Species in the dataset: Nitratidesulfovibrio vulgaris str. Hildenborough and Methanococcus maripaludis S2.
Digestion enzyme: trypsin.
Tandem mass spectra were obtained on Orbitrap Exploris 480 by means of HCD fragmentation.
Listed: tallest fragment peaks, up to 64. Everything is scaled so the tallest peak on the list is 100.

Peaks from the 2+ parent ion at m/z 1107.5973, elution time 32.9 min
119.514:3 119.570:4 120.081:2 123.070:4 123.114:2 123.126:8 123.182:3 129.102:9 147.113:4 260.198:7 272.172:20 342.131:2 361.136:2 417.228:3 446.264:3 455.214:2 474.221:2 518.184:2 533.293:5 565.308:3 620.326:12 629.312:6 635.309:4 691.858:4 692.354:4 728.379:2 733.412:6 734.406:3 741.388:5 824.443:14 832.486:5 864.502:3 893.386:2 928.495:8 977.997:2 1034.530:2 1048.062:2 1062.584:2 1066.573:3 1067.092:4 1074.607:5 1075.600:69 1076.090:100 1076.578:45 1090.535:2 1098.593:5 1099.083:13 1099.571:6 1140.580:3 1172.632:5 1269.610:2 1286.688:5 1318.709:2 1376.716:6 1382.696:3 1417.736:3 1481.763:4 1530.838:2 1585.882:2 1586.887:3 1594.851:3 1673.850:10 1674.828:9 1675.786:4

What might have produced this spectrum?
IM(+15.99)RPDVSLPDEIVISSGEIK
Estimated confidence: 99%

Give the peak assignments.
1076.578  b10-CH4SO
1099.083  precursor-NH3++
620.326  y6
129.102  y1-H2O
928.495  b8
260.198  y2
629.312  b5
733.412  y7
533.293  y5
1098.593  precursor-H2O++
832.486  y8
1074.607  y10
741.388  b13++
1286.688  y12
1481.763  b13
692.354  b12++ M+1
691.858  b12++
147.113  y1
635.309  b11++
864.502  b8-CH4SO
446.264  y4
1594.851  b14
1382.696  b12
417.228  b3
565.308  b5-CH4SO
1586.887  y15 M+1
1140.580  b10
1585.882  y15
977.997  b18++
1034.530  b19++
342.131  int PDE
1269.610  b11
1318.709  b12-CH4SO
361.136  int SSGE
728.379  b6
455.214  int LPDE

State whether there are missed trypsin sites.
Missed cleavages: none.

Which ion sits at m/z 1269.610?
The peak at m/z 1269.610 is b11: the first 11 residues (IMRPDVSLPDE), charge 1+.